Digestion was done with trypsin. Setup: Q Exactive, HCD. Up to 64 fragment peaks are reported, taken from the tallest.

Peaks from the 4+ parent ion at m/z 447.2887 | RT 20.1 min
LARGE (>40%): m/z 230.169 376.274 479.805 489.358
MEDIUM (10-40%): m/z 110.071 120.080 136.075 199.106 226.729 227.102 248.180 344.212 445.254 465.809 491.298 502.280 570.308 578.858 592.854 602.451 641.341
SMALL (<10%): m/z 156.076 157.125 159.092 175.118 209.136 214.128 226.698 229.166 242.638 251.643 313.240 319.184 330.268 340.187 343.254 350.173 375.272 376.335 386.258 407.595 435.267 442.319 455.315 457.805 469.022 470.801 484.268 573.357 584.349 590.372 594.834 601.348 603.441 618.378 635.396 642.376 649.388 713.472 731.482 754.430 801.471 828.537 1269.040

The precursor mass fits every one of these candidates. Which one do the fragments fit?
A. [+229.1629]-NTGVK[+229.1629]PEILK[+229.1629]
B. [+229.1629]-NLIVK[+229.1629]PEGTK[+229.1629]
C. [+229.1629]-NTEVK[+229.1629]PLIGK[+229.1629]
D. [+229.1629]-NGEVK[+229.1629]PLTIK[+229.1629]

A - [+229.1629]-NTGVK[+229.1629]PEILK[+229.1629].

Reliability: secure
Identified fragments: y1 at 376.27; y2 at 489.36; y4 at 731.48; y5 at 828.54; b1 at 344.21; b2 at 445.25; b3 at 502.28; b4 at 601.35; b5^2 at 479.81; b7^2 at 592.85; b8^2 at 649.39; y4-H2O at 713.47; b3-H2O at 484.27; b5-H2O^2 at 470.80; a4 at 573.36; PE-CO internal at 199.11; PE internal at 227.10; PEI internal at 340.19; K[+229.1629]P internal at 455.32; K[+229.1629]PE internal at 584.35; whole tag at 230.17